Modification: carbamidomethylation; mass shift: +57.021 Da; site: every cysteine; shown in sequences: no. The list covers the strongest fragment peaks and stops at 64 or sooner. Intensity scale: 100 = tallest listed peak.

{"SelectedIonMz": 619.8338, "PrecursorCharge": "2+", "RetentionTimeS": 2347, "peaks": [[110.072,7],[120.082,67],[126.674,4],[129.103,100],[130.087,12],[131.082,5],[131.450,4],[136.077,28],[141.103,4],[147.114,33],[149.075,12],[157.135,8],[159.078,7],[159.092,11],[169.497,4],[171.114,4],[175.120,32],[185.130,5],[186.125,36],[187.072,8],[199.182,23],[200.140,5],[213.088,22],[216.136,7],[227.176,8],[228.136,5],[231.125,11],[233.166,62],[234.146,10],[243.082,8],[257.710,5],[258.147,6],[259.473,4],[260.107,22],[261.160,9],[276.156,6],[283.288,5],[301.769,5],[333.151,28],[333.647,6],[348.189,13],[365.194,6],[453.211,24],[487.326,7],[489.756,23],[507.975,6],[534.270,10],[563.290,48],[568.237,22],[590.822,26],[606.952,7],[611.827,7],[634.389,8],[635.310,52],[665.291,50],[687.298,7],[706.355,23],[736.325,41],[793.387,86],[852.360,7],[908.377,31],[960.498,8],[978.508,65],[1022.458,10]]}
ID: LFGKSATWNSK
Chance of being right: 99%
Runners-up: none found
PTMs: none | Chemical formula: C57H87N15O16 | Mass error: +6.1 ppm | Species: Homo sapiens | Precursor neutral mass: 1237.653 Da
Assigned peaks:
mz,ion
129.103,y1-H2O
793.387,y7
120.082,F immonium
978.508,y9
233.166,a2
563.290,y10(2+)
186.125,internal GK
147.114,y1
489.756,y9(2+)
706.355,y6
348.189,y3
130.087,y1-NH3
159.092,W immonium
234.146,y2
534.270,y4
261.160,b2
960.498,y9-H2O
216.136,y2-H2O
159.078,internal SA
131.082,internal SA-CO

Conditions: Species sampled: Homo sapiens. The method of fragmentation was HCD.